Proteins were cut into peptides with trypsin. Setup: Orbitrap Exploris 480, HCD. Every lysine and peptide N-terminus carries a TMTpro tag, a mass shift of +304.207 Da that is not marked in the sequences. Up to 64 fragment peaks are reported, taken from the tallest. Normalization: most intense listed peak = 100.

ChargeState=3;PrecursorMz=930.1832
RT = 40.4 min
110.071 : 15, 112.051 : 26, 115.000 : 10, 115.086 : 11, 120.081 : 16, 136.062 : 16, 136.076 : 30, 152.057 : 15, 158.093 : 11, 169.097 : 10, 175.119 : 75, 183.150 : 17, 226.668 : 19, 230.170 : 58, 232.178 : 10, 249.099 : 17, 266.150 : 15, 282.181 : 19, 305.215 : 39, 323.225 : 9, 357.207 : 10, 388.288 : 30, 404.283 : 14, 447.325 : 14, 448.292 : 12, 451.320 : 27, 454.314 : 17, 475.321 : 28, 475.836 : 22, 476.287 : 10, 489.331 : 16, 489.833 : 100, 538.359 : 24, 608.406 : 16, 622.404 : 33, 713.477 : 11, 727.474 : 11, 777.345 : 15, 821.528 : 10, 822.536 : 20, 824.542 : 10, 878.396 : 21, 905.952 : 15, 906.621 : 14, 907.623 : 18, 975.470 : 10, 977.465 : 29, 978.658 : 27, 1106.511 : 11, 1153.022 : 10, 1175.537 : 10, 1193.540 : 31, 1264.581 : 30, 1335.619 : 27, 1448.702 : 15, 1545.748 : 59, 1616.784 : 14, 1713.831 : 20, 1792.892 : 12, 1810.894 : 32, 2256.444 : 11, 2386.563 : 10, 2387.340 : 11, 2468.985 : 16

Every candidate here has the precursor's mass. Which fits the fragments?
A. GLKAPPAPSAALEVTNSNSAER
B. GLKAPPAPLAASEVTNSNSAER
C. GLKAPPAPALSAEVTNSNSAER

Candidate B: GLKAPPAPLAASEVTNSNSAER. Matched b and y fragment ions: 18 for A, 22 for B and 19 for C.

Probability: 99%
Explained peaks: 158.09 (y1-NH3+) | 169.10 (internal AP) | 175.12 (y1+) | 266.15 (internal APP) | 282.18 (internal APL) | 305.22 (intact tag) | 447.33 (a2+) | 454.31 (b3++) | 475.32 (b2+) | 476.29 (internal PPAPL) | 489.83 (b4++) | 538.36 (b5++) | 622.40 (b7++) | 727.47 (b9++) | 777.35 (y7+) | 878.40 (y8+) | 905.95 (y18++) | 907.62 (b3+) | 977.47 (y9+) | 978.66 (b4+) | 1106.51 (y10+) | 1175.54 (y11-H2O+) | 1193.54 (y11+) | 1264.58 (y12+) | 1335.62 (y13+) | 1448.70 (y14+) | 1545.75 (y15+) | 1616.78 (y16+) | 1713.83 (y17+) | 1792.89 (y18-H2O+) | 1810.89 (y18+)